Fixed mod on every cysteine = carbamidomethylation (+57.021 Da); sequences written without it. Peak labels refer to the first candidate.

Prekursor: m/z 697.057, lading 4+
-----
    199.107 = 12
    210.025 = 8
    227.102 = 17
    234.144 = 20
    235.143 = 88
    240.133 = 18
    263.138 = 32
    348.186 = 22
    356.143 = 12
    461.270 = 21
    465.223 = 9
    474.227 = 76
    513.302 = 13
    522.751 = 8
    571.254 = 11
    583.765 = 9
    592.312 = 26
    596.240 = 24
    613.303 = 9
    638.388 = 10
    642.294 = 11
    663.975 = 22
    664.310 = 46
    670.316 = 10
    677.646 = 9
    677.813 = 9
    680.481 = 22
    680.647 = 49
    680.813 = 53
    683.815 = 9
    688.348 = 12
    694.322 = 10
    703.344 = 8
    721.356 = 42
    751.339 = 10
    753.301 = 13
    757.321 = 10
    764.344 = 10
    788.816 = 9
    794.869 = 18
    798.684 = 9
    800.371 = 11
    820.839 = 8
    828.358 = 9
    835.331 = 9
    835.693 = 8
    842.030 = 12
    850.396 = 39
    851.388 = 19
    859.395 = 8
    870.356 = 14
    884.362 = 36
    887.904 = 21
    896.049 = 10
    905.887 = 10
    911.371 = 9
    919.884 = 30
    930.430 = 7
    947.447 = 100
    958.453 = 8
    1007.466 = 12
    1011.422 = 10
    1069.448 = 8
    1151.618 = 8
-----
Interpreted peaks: y2 at 234.14, y3 at 348.19, y4 at 461.27, y5 at 592.31, y6 at 721.36, y7 at 850.40, y8 at 947.45, y8^2 at 474.23, y14^2 at 794.87, y15^2 at 859.40, y16^2 at 887.90, y21^3 at 798.68, y23^3 at 896.05, b2 at 263.14, b6 at 764.34, b15^2 at 884.36, b16^2 at 919.88, y6-18 at 703.34, y8-17 at 930.43, y8-18^2 at 465.22, b16-17^2 at 911.37, a2 at 235.14, internal PE-28 at 199.11, internal PE at 227.10, internal PEE at 356.14, y7+i at 851.39
Proposed sequence: VYEKEDSCGEGNRNEAPEEMLNSK
Estimated confidence: 0.99
Other contenders: none close
Formula: C112H177N33O46S2; Explained intensity: 56%; Bond coverage: 15 of 23; From protein: Tetratricopeptide repeat protein 14 (Ttc14, Q9CSP9); Location: 708-731; Measured neutral mass: 2784.199 Da; Order taken from the database: K4-D6, S7-C8, G11-E15, S23-K24

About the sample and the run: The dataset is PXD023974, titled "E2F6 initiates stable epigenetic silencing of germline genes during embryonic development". Taxon: Mus musculus. Sample conditions: strain: E14TG2a embryonic stem cells; material: nuclear extract; genotype: control (no tagged E2F6); treatment: anti-HA immunoprecipitation. Acquisition instrument: Q Exactive Plus.